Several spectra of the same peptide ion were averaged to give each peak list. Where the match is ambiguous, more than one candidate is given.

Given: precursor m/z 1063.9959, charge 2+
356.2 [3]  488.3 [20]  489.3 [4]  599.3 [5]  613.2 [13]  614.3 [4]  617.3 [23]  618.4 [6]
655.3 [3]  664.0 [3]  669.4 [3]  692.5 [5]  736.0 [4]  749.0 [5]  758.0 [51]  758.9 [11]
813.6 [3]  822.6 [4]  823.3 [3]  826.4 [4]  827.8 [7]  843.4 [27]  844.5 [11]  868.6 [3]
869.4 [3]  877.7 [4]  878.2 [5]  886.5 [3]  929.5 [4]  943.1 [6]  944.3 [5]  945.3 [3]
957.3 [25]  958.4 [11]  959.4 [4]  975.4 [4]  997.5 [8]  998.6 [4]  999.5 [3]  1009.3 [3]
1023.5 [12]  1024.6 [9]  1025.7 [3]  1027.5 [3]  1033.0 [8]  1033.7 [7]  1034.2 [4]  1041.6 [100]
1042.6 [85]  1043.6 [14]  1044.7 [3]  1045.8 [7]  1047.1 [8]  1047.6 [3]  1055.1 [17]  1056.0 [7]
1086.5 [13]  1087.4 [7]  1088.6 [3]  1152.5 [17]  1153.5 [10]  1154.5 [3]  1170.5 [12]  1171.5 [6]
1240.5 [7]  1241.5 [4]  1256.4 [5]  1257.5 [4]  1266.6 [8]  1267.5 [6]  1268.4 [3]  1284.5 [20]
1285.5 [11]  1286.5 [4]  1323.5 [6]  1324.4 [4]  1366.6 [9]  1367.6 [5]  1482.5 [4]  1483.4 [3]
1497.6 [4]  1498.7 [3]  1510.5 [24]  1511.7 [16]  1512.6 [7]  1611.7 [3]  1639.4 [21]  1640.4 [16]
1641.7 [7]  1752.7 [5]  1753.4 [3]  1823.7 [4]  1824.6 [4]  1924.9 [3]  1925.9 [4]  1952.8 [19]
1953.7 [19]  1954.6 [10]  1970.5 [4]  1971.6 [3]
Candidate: Q(-17.03)MLQEMGREPTPEELAER (high, 99%)
Elemental formula: C88H143N25O32S2
What each peak is:
b(3) 356.2
y(4) 488.3
y(4) isotope 489.3
y(5)-H2O 599.3
b(5) 613.2
b(5) isotope 614.3
y(5) 617.3
y(5) isotope 618.4
y(13)++ 758.0
y(7)-NH3 826.4
y(7) 843.4
y(7) isotope 844.5
y(15)++ 886.5
a(8) 929.5
y(16)++ 943.1
b(8) 957.3
b(8) isotope 958.4
y(9)-H2O 1023.5
y(9)-H2O isotope 1024.6
y(9) 1041.6
p-H2O++ 1055.1
b(9) 1086.5
b(9) isotope 1087.4
y(10)-H2O 1152.5
y(10)-H2O isotope 1153.5
y(10) 1170.5
y(10) isotope 1171.5
b(11)-H2O 1266.6
b(11) 1284.5
b(11) isotope 1285.5
y(12)-NH3 1366.6
y(12)-NH3 isotope 1367.6
y(13)-NH3 1497.6
y(13)-NH3 isotope 1498.7
b(13) 1510.5
b(13) isotope 1511.7
a(14) 1611.7
b(14) 1639.4
b(14) isotope 1640.4
b(15) 1752.7
b(16) 1823.7
b(16) isotope 1824.6
b(17) 1952.8
b(17) isotope 1953.7

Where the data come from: The specimen is from Escherichia coli. Fragmentation mode: CID. The fragment scans are low resolution (about ±0.5 m/z).